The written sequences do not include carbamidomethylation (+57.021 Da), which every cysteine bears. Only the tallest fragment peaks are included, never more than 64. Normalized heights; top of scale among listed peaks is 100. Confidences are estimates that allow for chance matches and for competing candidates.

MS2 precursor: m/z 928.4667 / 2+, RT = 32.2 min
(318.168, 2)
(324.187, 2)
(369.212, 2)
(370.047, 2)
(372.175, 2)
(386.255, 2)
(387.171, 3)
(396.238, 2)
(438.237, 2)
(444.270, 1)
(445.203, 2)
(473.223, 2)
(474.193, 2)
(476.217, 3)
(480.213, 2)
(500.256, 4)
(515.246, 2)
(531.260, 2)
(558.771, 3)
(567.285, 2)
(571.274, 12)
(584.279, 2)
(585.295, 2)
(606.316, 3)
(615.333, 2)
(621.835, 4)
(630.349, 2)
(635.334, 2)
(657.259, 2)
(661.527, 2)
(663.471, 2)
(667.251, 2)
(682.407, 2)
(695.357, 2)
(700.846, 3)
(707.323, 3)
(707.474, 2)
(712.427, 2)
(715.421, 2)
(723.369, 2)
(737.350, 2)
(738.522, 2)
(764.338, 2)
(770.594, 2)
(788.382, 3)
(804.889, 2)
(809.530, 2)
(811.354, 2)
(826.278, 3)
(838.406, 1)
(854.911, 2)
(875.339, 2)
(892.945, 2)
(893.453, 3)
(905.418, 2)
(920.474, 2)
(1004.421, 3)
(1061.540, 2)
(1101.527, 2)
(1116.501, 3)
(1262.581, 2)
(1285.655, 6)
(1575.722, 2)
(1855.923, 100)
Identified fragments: 1285.66 = y11, 700.85 = y12^2 +D, 892.95 = y16^2, 369.21 = b4, 571.27 = b6 +SD, 438.24 = b5-H2O, 1855.92 = p, 893.45 = y16^2+i
Match: APLSSDPQTTTAWDPLR
ID confidence: high, 90%
Mods: none; Elemental formula: C81H126N22O28; Theoretical neutral mass: 1854.9112 Da; Precursor error: +4.1 ppm; Intensity explained: 53%; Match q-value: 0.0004; Neutral mass: 1854.919 Da; Residues whose order the peaks leave open: P2-S4, P7-R17

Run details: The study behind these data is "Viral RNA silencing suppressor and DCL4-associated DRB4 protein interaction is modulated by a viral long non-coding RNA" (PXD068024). The specimen is from Nicotiana benthamiana. The sample: material: leaf; treatment: TurboID-EYFP-p14 (bait); extract: streptavidin enrichment of biotinylated proteins; dose: 200 µM biotin; time: 40 h post-infiltration plus 6 h biotin; method: timsTOF Pro 2, DDA. Digestion protease: trypsin.